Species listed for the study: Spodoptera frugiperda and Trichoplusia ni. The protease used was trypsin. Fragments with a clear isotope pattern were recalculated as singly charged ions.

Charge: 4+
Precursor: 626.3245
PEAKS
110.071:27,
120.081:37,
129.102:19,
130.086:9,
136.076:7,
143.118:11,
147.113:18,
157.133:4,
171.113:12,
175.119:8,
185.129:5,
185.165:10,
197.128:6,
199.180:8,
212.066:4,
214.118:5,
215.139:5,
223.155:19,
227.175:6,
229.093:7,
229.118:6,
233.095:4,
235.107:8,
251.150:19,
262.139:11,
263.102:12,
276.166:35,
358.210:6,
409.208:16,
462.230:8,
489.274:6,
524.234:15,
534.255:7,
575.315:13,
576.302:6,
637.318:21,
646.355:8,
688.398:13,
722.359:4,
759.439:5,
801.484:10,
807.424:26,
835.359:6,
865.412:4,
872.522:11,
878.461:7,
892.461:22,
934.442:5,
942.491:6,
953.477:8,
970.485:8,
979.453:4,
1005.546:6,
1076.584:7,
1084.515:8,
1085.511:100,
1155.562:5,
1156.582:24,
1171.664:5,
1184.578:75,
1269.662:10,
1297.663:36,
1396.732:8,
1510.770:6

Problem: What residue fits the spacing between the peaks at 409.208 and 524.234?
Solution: The spacing comes out at 115.026. That corresponds to aspartate (D), residue mass 115.027.

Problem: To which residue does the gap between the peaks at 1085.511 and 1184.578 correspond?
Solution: The spacing of 99.067 matches valine (V), whose residue mass is 99.068.

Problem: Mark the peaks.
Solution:
y1: 147.113
y2: 262.139
y3: 409.208
y4: 524.234
y5: 637.318
y7: 807.424
y8: 878.461
b2: 251.150
b9: 970.485
b10: 1085.511
b11: 1184.578
b12: 1297.663
b13: 1396.732
b14: 1510.770
y1-H2O: 129.102
y1-NH3: 130.086
b10-H2O++: 534.255
a2: 223.155
a9: 942.491
a11: 1156.582
a12: 1269.662
internal GI-CO: 143.118
internal GI: 171.113
internal IL-CO: 199.180
internal VN: 214.118
internal IL: 227.175
internal NN: 229.093
internal ID: 229.118
internal DF-CO: 235.107
internal DF: 263.102
internal ILDF: 489.274
immonium H: 110.071
immonium F: 120.081

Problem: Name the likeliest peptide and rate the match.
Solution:
  HISTHHSGIDVLVNNAGILDFDK: confident, 99%

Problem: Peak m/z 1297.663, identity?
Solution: You are looking at b12 at m/z 1297.663, which corresponds to the first 12 residues (HISTHHSGIDVL), charge 1+.

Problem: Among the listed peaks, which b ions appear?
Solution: b2, b9, b10, b11, b12, b13 and b14.

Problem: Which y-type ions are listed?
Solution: y1, y2, y3, y4, y5, y7 and y8.